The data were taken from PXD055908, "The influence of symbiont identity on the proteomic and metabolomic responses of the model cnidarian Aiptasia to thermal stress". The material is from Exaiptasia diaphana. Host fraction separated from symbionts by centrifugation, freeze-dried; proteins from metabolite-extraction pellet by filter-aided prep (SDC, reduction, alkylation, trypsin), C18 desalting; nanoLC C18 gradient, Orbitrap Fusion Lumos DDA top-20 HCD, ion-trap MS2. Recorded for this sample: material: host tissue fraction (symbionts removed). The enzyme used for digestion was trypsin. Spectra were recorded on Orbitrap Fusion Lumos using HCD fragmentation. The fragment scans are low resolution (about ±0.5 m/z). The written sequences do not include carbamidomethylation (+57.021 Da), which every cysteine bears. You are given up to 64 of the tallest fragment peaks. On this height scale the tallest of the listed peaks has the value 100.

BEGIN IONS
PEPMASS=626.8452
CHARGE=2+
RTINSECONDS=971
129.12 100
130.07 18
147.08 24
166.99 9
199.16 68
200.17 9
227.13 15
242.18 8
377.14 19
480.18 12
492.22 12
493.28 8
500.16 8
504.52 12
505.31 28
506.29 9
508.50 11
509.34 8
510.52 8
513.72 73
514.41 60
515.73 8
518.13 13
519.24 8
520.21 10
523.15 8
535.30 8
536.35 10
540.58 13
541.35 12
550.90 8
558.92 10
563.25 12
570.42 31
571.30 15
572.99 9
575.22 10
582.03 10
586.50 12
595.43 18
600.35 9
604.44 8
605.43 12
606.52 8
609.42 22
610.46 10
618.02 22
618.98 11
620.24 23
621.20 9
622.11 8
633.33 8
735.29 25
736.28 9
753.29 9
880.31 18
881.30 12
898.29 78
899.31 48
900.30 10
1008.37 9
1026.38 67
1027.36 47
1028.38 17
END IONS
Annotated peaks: 147.08 -> y1 +K; 377.14 -> y3 +TE; 492.22 -> y4 +D; 620.24 -> y5 +K; 735.29 -> y6 +D; 898.29 -> y7 +Y; 1026.38 -> y8 +K; 513.72 -> y8++; 570.42 -> y9++ +I; 227.13 -> b2 +LI; 518.13 -> b4 +KY; 633.33 -> b5 +D; 129.12 -> y1-H2O; 880.31 -> y7-H2O; 500.16 -> b4-H2O; 199.16 -> a2; 618.02 -> p-H2O++; 621.20 -> y5 13C; 736.28 -> y6 13C; 899.31 -> y7 13C; 1027.36 -> y8 13C
Sequences that fit:
1. LIKYDKDTEK (99%)
Chemical formula: C56H93N13O19; Matched intensity: 58%; Backbone bonds with an ion: 8 of 9; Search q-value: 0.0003; Residues the ladder does not order: T8-E9